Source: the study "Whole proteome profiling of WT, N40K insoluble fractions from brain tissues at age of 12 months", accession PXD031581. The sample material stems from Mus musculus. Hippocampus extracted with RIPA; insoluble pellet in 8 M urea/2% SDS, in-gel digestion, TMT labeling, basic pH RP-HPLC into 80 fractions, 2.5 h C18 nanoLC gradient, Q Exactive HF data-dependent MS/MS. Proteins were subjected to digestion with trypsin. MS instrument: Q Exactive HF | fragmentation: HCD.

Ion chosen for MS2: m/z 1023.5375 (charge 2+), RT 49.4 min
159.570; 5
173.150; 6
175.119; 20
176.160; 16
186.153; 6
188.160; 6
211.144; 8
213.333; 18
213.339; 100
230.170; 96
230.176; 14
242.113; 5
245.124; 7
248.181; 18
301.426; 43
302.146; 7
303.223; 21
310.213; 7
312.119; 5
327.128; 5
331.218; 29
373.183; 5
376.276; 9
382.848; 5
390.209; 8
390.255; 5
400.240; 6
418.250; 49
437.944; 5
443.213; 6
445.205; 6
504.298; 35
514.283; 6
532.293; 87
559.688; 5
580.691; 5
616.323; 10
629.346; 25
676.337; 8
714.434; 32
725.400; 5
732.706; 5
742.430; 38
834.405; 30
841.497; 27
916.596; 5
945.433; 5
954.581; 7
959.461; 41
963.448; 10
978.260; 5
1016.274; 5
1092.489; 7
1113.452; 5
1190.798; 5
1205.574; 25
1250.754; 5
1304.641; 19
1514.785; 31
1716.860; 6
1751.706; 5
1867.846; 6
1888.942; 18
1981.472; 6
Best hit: (+229.16)-TSNPLVLEEASASQAGSR
Confidence in the match: 99%
Modifications: a TMT 6/10/11-plex tag on the N-terminus
Precursor error: +0.6 ppm
Bonds covered: 12 of 17
From protein: ATP-binding cassette sub-family F member 3 (Abcf3, Q8K268)
Taxon: Mus musculus
Precursor neutral mass: 2045.060 Da
Explained peaks:
  175.119 y1
  211.144 internal PL
  230.170 tag ion
  245.124 y2-NH3
  302.146 y3-NH3
  303.223 a1
  310.213 internal PLV
  331.218 b1
  373.183 y4-NH3
  390.209 y4
  390.255 a2
  400.240 b2-H2O
  418.250 b2
  443.213 internal LEEA
  504.298 a3
  514.283 b3-H2O
  532.293 b3
  629.346 b4
  676.337 y7
  714.434 a5
  725.400 b5-NH3
  742.430 b5
  834.405 y9
  841.497 b6
  945.433 y10-H2O
  954.581 b7
  963.448 y10
  1092.489 y11
  1205.574 y12
  1304.641 y13
  1514.785 y15